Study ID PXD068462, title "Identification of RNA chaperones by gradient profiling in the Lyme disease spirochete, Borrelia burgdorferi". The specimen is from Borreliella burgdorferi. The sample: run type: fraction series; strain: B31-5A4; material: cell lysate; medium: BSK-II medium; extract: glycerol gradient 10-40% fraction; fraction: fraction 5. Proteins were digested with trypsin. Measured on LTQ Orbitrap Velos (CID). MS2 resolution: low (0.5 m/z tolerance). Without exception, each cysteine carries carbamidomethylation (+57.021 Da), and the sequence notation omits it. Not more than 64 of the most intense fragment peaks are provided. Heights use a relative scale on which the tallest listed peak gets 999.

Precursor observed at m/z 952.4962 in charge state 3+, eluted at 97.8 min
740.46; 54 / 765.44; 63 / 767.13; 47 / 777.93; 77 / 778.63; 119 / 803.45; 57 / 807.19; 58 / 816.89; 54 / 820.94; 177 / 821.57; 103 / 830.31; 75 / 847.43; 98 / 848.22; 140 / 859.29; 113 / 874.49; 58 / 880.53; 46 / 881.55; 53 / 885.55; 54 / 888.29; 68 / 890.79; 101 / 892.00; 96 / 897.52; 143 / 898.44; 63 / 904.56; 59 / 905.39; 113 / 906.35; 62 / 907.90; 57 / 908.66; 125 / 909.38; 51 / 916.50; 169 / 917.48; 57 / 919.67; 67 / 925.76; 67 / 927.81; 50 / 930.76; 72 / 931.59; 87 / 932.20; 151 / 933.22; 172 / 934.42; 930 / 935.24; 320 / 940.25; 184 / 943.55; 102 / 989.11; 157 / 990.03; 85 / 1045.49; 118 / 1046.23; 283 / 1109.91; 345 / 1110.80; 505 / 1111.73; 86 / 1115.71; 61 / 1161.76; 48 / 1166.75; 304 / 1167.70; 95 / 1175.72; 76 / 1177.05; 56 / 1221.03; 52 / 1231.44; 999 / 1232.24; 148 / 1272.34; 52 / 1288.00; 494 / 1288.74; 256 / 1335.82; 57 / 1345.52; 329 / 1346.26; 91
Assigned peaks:
765.44: y6
1161.76: y10
1335.82: y22^2+
847.43: b14^2+
931.59: b16^2+ +PA
989.11: b17^2+ +D
1045.49: b18^2+ +L
1109.91: b19^2+ +E
1166.75: b20^2+ +L
1231.44: b21^2+ +E
1288.00: b22^2+ +L
1345.52: b23^2+ +D
Call: ALQTSIFKEYIRENPADLELELDF with an M+1 precursor [80%]
Observed mass: 2854.467 Da (M+1 peak)